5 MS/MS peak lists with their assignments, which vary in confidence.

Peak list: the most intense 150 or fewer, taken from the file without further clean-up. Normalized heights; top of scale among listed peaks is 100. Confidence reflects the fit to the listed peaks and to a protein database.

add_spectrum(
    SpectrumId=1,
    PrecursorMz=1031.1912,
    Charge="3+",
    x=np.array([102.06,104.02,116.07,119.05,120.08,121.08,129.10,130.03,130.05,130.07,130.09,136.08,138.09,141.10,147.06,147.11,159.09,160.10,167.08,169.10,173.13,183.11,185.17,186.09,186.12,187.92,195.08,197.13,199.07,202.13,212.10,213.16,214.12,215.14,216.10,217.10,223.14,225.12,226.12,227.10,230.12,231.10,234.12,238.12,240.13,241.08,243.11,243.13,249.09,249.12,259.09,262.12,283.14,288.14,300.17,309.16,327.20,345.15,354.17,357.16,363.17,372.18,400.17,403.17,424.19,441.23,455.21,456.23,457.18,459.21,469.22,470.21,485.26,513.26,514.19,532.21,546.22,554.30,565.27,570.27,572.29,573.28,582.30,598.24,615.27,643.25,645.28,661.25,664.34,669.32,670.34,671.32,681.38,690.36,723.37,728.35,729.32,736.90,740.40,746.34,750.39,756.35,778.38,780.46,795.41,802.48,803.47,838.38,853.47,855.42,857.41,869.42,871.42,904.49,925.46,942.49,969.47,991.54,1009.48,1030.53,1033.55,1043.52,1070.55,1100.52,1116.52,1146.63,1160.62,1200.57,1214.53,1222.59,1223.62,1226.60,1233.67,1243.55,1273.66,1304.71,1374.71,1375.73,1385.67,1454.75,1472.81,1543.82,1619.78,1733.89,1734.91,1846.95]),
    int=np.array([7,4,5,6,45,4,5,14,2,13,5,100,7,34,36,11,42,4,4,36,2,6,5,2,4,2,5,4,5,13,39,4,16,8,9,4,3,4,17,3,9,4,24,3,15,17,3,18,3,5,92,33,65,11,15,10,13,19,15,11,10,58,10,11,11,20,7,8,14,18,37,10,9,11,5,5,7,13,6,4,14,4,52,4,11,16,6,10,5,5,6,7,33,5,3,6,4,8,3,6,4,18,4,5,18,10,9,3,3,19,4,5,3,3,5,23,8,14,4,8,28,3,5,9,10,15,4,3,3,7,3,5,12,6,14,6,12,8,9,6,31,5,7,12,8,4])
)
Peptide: GGGEIVNLLGN[-17.0265]GSAYYAPAASLTEMVEAILK
Certainty: 0.20
Could also be: GGGEIVN[-17.0265]LLGNGSAYYAPAASLTEMVEAILK 0.20
Localization is not certain.
Precursor neutral mass: 3090.552 Da
Labelled peaks for the first candidate: imm(E) = 102.06, y_1-H2O = 129.10, y_1-NH3 = 130.09, imm(Y) = 136.08, y_1 = 147.11, b_6 = 513.26, b_8-NH3 = 723.37, y_14++ = 736.90, b_8 = 740.40, y_7 = 803.47, b_9 = 853.47, y_9 = 1033.55, y_10 = 1146.63, b_14 = 1222.59, y_11 = 1233.67, y_12 = 1304.71, y_13 = 1375.73, b_15 = 1385.67, y_14 = 1472.81, y_15 = 1543.82, b_17 = 1619.78

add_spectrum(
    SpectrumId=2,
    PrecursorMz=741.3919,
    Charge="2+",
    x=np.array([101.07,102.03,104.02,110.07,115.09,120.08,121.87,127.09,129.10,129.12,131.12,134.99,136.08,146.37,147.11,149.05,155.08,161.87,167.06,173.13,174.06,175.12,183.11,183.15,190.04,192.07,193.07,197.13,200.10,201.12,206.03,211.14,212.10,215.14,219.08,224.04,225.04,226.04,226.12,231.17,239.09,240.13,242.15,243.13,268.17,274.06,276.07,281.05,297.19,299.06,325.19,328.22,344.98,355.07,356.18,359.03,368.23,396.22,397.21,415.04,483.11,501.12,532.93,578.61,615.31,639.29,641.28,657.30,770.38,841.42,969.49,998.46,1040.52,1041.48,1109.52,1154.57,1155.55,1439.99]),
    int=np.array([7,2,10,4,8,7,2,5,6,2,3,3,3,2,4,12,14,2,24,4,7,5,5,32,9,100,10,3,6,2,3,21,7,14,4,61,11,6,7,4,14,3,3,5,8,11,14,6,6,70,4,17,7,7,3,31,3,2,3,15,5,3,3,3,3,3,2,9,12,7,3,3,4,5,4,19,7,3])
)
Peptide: no peptide assigned
Precursor neutral mass: 1480.769 Da

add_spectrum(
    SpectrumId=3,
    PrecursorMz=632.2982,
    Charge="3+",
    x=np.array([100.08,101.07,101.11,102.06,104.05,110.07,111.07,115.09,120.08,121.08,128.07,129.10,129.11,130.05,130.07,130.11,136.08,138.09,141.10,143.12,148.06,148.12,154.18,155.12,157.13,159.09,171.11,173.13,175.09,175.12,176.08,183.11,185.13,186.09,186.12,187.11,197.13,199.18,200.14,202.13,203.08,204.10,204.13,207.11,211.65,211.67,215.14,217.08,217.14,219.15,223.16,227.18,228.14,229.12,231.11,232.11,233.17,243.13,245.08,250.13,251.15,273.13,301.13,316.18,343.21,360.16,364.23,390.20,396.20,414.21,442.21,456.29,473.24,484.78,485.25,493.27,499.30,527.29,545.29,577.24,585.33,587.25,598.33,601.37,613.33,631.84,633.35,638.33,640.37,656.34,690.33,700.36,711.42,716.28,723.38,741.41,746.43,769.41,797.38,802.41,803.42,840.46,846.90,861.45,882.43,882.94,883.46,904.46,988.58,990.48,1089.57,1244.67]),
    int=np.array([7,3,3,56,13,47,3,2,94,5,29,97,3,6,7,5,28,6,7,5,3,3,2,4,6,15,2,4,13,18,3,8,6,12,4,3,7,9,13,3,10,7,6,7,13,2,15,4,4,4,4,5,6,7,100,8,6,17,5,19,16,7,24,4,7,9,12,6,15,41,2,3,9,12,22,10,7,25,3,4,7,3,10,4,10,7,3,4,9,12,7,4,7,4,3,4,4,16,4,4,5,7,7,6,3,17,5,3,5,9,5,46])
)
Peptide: MAVEDADLNITDEIAPR plus a sodium ion in place of a proton (+21.982 Da), site not determined
Certainty: 0.40
Precursor neutral mass: 1893.873 Da
Labelled peaks: imm(E) = 102.06, imm(M) = 104.05, imm(R) = 129.11, a_2 = 175.09, y_1 = 175.12, b_2 = 203.08, y_3 = 343.21, y_4 = 456.29, y_5 = 585.33, y_6 = 700.36, y_14++ = 797.38, y_15++ = 846.90, y_16++ = 882.43

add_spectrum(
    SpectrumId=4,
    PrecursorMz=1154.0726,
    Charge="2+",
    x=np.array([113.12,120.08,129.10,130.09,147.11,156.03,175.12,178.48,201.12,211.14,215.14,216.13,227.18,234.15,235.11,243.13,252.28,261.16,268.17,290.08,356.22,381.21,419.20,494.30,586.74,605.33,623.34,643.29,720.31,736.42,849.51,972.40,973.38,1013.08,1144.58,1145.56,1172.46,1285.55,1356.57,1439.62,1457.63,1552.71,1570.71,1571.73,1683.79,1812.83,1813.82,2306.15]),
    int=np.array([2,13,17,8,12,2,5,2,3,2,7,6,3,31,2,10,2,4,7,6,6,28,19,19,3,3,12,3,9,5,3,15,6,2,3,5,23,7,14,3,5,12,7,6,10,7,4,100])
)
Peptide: RFDC[+71.0371]YTDAELATLIELFSK with an M+1 precursor
Certainty: 0.90
Precursor neutral mass: 2306.131 Da (M+1 peak)
Labelled peaks: imm(F) = 120.08, y_1-H2O = 129.10, y_1-NH3 = 130.09, y_1 = 147.11, int TL = 215.14, y_2-H2O = 216.13, int LI = 227.18, y_2 = 234.15, int FS = 235.11, int EL = 243.13, int LF = 261.16, int DC[+71.0371] = 290.08, int LIE = 356.22, y_3 = 381.21, b_3 = 419.20, y_4 = 494.30, b_9++ = 586.74, y_5-H2O = 605.33, y_5 = 623.34, b_10++ = 643.29, b_12-H2O++ = 720.31, y_6 = 736.42, y_7 = 849.51, b_7 = 972.40, p-H2O++ = 1144.58, b_9 = 1172.46, b_10 = 1285.55, b_11 = 1356.57, b_12-H2O = 1439.62, b_12 = 1457.63, b_13-H2O = 1552.71, b_13 = 1570.71, b_14 = 1683.79, b_15 = 1812.83

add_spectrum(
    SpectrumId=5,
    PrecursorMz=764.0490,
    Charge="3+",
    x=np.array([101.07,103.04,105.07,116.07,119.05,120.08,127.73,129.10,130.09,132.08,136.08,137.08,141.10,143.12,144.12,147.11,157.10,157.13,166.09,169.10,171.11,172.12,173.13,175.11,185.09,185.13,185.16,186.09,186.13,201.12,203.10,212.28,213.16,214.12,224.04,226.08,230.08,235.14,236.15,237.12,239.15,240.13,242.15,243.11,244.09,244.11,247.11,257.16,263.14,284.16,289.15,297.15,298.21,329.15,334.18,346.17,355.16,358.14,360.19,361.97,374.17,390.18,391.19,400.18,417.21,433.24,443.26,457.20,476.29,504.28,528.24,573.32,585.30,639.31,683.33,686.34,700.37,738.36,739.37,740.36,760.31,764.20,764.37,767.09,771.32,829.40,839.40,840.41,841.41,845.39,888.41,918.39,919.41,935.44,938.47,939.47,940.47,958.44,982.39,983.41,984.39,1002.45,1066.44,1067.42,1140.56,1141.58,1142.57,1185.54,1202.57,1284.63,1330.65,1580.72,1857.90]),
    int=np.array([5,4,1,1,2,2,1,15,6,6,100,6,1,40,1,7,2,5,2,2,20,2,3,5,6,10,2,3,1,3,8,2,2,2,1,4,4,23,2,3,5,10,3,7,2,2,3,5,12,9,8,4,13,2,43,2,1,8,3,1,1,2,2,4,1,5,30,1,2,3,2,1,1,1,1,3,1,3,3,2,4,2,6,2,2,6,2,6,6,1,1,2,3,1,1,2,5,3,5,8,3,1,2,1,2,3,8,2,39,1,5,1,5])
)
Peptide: GIYVAVNDQKPFEE[+14.0157]NEPAQK
Certainty: 0.55
Could also be: GIYVAVNDQKPFEENE[+14.0157]PAQK 0.35
Localization is not certain.
Precursor neutral mass: 2289.125 Da
Labelled peaks for the first candidate: imm(Q) = 101.07, imm(F) = 120.08, y_1-H2O = 129.10, y_1-NH3 = 130.09, imm(Y) = 136.08, imm(Y) iso1 = 137.08, int PA-CO = 141.10, a_2 = 143.12, a_2 iso1 = 144.12, y_1 = 147.11, int PA = 169.10, b_2 = 171.11, b_2 iso1 = 172.12, int VN = 214.12, int ND = 230.08, int YV-CO = 235.14, int YV-CO iso1 = 236.15, int DQ = 244.09, y_2-H2O = 257.16, int YV = 263.14, int PAQ = 297.15, int VND = 329.15, b_3 = 334.18, int NDQ = 358.14, int PFE = 374.17, int AVND = 400.18, b_4 = 433.24, y_4 = 443.26, int VNDQ = 457.20, b_5 = 504.28, y_6 = 686.34, b_7-NH3 = 700.37, int PFEE[+14.0157]NE = 760.31, y_7 = 829.40, y_8 = 958.44, y_10-NH3 = 1185.54, y_10 = 1202.57, y_11 = 1330.65, y_16 = 1857.90

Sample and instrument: Source organism: Bacillus subtilis subsp. subtilis str. 168. For digestion, trypsin was used. Data acquired on Q Exactive.